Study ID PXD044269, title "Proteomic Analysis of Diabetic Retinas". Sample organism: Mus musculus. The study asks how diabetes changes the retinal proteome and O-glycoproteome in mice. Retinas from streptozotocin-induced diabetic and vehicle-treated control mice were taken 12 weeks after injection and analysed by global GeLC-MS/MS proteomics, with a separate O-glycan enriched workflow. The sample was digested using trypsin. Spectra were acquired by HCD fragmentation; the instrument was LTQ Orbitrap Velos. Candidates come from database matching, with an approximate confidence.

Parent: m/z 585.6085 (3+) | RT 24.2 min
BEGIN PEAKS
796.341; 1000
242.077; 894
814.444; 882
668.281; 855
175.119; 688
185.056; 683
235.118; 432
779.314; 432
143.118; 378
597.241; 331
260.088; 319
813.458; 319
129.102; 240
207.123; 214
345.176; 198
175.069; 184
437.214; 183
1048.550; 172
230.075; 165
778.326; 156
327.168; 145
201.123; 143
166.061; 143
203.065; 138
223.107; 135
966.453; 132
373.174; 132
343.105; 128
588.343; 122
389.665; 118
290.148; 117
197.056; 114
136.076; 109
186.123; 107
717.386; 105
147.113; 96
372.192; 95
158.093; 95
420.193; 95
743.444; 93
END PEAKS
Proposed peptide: DNSDFGAPHPQ(deam)VQSVR
Probability correct: 85%
Modified residues: deamidation on Q11 | Molecular formula: C74H111N23O27 | Calculated mass: 1753.8020 Da | Error: +1.0 ppm | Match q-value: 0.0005 | Precursor neutral mass: 1753.804 Da | Order not fixed by the main ion series: D1-N2, S3-A7, P8-H9, V12-V15
Peaks accounted for:
175.119,y1+
588.343,y5+
717.386,y6+
814.444,y7+
1048.550,y9+
230.075,b2+
158.093,y1-NH3+